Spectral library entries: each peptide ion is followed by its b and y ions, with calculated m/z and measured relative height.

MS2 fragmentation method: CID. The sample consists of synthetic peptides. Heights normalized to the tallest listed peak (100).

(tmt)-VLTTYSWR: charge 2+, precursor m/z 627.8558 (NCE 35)
[329.24, 48] (b1),[361.20, 7] (y2),[442.32, 28] (b2),[448.23, 6] (y3),
[543.37, 20] (b3),[611.29, 13] (y4),[644.42, 25] (b4),[712.34, 17] (y5),
[807.48, 31] (b5),[813.39, 46] (y6),[894.51, 60] (b6),[926.47, 100] (y7),
[1080.59, 11] (b7)

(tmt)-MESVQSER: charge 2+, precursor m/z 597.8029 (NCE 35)
[175.12, 17] (y1),[304.16, 7] (y2),[309.66, 2] (y5^2+),[353.18, 3] (y6^2+),
[361.21, 18] (b1),[391.19, 10] (y3),[490.25, 63] (b2),[519.25, 12] (y4),
[577.29, 44] (b3),[618.32, 6] (y5),[676.35, 58] (b4),[705.35, 61] (y6),
[804.41, 74] (b5),[834.40, 34] (y7),[891.44, 29] (b6),[1020.49, 100] (b7)

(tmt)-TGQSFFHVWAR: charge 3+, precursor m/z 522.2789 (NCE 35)
[175.12, 14] (y1),[246.16, 7] (y2),[331.22, 5] (b1),[334.68, 62] (y5^2+),
[388.24, 4] (b2),[408.22, 25] (y6^2+),[432.24, 98] (y3),[481.75, 19] (y7^2+),
[531.30, 97] (y4),[567.30, 43] (b8^2+),[589.30, 3] (y9^2+),[603.33, 45] (b4),
[660.34, 14] (b9^2+),[668.36, 100] (y5),[695.86, 24] (b10^2+),[750.40, 66] (b5),
[815.43, 32] (y6),[897.47, 67] (b6),[962.50, 5] (y7),[1049.53, 1] (y8)

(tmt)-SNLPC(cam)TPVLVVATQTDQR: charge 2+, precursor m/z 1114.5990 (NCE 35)
[317.20, 2] (b1),[431.25, 35] (b2),[519.25, 3] (y4),[544.33, 51] (b3),
[641.38, 3] (b4),[647.31, 3] (y5),[748.36, 10] (y6),[801.41, 14] (b5),
[819.40, 25] (y7),[842.94, 2] (y15^2+),[902.46, 29] (b6),[918.46, 28] (y8),
[999.51, 2] (b7),[1017.53, 17] (y9),[1098.58, 12] (b8),[1130.62, 14] (y10),
[1211.67, 18] (b9),[1229.68, 2] (y11),[1310.73, 26] (b10),[1326.74, 59] (y12),
[1409.80, 21] (b11),[1427.79, 11] (y13),[1480.84, 10] (b12),[1581.89, 4] (b13),
[1587.82, 5] (y14),[1684.87, 100] (y15),[1709.95, 2] (b14),[1797.95, 6] (y16),
[1810.99, 1] (b15),[1912.00, 4] (y17),[1926.02, 32] (b16)

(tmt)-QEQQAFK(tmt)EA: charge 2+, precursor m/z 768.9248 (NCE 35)
[358.23, 21] (b1),[487.27, 38] (b2),[576.36, 26] (y3),[590.31, 2] (y8^2+),
[615.33, 21] (b3),[659.88, 92] (b7^2+),[723.42, 41] (y4),[724.40, 100] (b8^2+),
[743.39, 25] (b4),[794.46, 28] (y5),[814.43, 25] (b5),[922.52, 19] (y6),
[961.49, 25] (b6),[1050.58, 34] (y7),[1179.62, 33] (y8)

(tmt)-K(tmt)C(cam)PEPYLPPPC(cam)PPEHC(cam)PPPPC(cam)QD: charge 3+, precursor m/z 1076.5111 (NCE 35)
[374.23, 3] (b2^2+),[422.76, 2] (b3^2+),[487.28, 14] (b4^2+),[519.19, 3] (y4),
[535.81, 4] (b5^2+),[587.43, 5] (b1),[616.24, 11] (y5),[617.34, 14] (b6^2+),
[618.74, 3] (y10^2+),[673.88, 44] (b7^2+),[713.29, 9] (y6),[715.79, 4] (y12^2+),
[722.41, 12] (b8^2+),[747.46, 2] (b2),[770.93, 3] (b9^2+),[810.35, 32] (y7),
[819.46, 6] (b10^2+),[844.51, 10] (b3),[892.86, 3] (y15^2+),[899.48, 7] (b11^2+),
[941.39, 100] (y16^2+),[970.38, 7] (y8),[973.55, 7] (b4),[996.53, 6] (b13^2+),
[997.93, 5] (y17^2+),[1061.05, 6] (b14^2+),[1107.43, 2] (y9),[1129.58, 5] (b15^2+),
[1209.59, 14] (b16^2+),[1233.67, 6] (b6),[1236.48, 1] (y10),[1258.12, 2] (b17^2+),
[1306.65, 7] (b18^2+),[1333.53, 1] (y11),[1346.75, 63] (b7),[1355.17, 3] (b19^2+),
[1430.58, 9] (y12),[1443.81, 2] (b8),[1687.67, 4] (y14),[1784.72, 4] (y15),
[1797.94, 1] (b11),[1881.77, 11] (y16),[1994.86, 1] (y17)

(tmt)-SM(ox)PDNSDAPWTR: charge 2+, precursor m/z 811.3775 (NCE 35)
[317.20, 2] (b1),[464.24, 4] (b2),[559.30, 6] (y4),[630.34, 100] (y5),
[676.32, 11] (b4),[745.36, 1] (y6),[790.36, 1] (b5),[832.39, 1] (y7),
[946.44, 23] (y8),[992.42, 50] (b7),[1063.46, 6] (b8),[1158.52, 10] (y10)

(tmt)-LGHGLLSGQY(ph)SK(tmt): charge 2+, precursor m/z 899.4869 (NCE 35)
[343.25, 12] (b1),[376.28, 28] (y1),[400.28, 11] (b2),[463.31, 10] (y2),
[489.73, 2] (y6^2+),[537.33, 27] (b3),[546.82, 2] (b9^2+),[594.36, 19] (b4),
[602.81, 1] (y8^2+),[699.85, 7] (y10^2+),[706.34, 12] (y3),[707.44, 44] (b5),
[711.85, 4] (b11^2+),[728.36, 11] (y11^2+),[820.52, 100] (b6),[834.40, 4] (y4),
[891.42, 34] (y5),[907.56, 6] (b7),[964.58, 5] (b8),[978.45, 65] (y6),
[1091.53, 29] (y7),[1092.64, 22] (b9),[1204.62, 9] (y8),[1261.64, 39] (y9),
[1335.67, 6] (b10),[1398.70, 11] (y10),[1422.70, 14] (b11),[1455.72, 17] (y11)

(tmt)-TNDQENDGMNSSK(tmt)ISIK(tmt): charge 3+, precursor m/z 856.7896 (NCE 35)
[331.22, 5] (b1),[376.28, 27] (y1),[445.26, 5] (b2),[489.36, 7] (y2),
[560.29, 88] (b3),[567.39, 7] (y6^2+),[576.39, 32] (y3),[610.90, 17] (y7^2+),
[667.92, 12] (y8^2+),[688.35, 7] (b4),[689.48, 22] (y4),[733.44, 7] (y9^2+),
[817.39, 17] (b5),[819.47, 12] (y11^2+),[876.49, 20] (y12^2+),[931.43, 15] (b6),
[940.45, 17] (b13^2+),[941.01, 22] (y13^2+),[996.99, 54] (b14^2+),[1005.04, 93] (y14^2+),
[1040.50, 20] (b15^2+),[1046.73, 100] (y5),[1062.55, 15] (y15^2+),[1097.05, 15] (b16^2+),
[1103.48, 5] (b8),[1119.58, 20] (y16^2+),[1133.77, 5] (y6),[1220.80, 5] (y7),
[1234.52, 7] (b9),[1334.84, 2] (y8),[1348.56, 10] (b10),[1522.90, 5] (y10)

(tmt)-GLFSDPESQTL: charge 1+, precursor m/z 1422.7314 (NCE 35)
[547.34, 6] (b3),[634.38, 5] (b4),[674.34, 2] (y6),[749.40, 100] (b5),
[975.50, 12] (b7),[1062.53, 5] (b8),[1190.59, 14] (b9),[1291.64, 12] (b10)

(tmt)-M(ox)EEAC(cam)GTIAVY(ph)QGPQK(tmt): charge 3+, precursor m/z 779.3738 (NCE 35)
[301.20, 17] (y3^2+),[329.71, 3] (y4^2+),[376.28, 59] (y1),[377.21, 14] (b1),
[393.74, 8] (y5^2+),[504.33, 13] (y2),[506.25, 10] (b2),[515.25, 7] (y6^2+),
[564.79, 35] (y7^2+),[600.30, 42] (y8^2+),[601.39, 70] (y3),[635.29, 13] (b3),
[658.41, 100] (y4),[706.33, 26] (b4),[707.37, 31] (y10^2+),[735.88, 51] (y11^2+),
[786.47, 13] (y5),[815.90, 3] (y12^2+),[851.42, 7] (y13^2+),[866.36, 94] (b5),
[915.94, 20] (y14^2+),[923.38, 26] (b6),[1024.43, 18] (b7),[1029.50, 31] (y6),
[1128.57, 9] (y7),[1137.51, 41] (b8),[1199.60, 14] (y8),[1208.55, 26] (b9),
[1307.62, 17] (b10),[1312.69, 2] (y9),[1470.76, 3] (y11),[1550.65, 3] (b11),
[1678.71, 5] (b12),[1735.73, 3] (b13)